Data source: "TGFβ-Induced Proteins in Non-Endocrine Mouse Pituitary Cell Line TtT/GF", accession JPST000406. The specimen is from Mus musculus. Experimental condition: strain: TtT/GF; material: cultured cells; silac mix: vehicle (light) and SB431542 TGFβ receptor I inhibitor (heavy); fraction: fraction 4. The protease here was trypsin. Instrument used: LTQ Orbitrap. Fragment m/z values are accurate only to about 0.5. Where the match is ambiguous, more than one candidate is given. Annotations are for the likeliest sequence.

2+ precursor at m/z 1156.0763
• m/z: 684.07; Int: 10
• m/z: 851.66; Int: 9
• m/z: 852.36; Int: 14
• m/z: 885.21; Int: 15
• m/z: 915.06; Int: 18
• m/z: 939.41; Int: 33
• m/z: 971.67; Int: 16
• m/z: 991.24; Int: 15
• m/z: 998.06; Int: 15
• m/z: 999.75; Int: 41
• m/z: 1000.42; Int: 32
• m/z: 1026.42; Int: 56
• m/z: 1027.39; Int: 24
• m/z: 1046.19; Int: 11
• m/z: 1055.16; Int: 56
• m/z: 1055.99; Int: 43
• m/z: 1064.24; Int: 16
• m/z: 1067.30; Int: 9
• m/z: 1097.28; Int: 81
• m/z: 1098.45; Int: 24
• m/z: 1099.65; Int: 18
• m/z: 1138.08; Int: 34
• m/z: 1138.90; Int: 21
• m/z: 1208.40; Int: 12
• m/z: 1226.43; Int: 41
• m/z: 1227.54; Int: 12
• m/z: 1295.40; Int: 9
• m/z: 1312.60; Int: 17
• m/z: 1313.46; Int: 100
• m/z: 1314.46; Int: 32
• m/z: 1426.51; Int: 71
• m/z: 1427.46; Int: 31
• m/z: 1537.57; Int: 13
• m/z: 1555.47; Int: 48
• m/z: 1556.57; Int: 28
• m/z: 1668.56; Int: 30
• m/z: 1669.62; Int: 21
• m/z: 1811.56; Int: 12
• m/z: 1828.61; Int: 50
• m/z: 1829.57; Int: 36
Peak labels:
y11 1313.46
y9 1097.28
y12 1426.51
y8 1026.42
y15 1828.61
y13 1555.47
y17 2+ 999.75
y10 1226.43
y15 isotope 1829.57
y7 939.41
y11 isotope 1314.46
y12 isotope 1427.46
y14 1668.56
y13 isotope 1556.57
y9 isotope 1098.45
y8 isotope 1027.39
y14 isotope 1669.62
y15 2+ 915.06
y18 2+ 1064.24
y16 2+ 971.67
b8 885.21
y6 852.36
y13-H2O 1537.57
y15-NH3 1811.56
y10 isotope 1227.54
y10-H2O 1208.40
b10-H2O 1067.30
y11-H2O 1295.40
Assignment: LAQGIC[Carbamidomethyl]LELSEASSC[Carbamidomethyl]EEFK[Label:13C(6)]K[Label:13C(6)]
Confidence in the match: 0.99
Alternatives: none
Modifications: carbamidomethylation on C6, carbamidomethylation on C15, a heavy SILAC label on K19 and a heavy SILAC label on K20; Formula: C85[13C]12H159N25O35S2; Calculated mass: 2310.1274 Da; Matched intensity: 76%; Bond coverage: 13 of 19; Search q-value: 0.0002; Protein match: Hematopoietic progenitor cell antigen CD34 (Cd34, Q64314); Precursor neutral mass: 2310.138 Da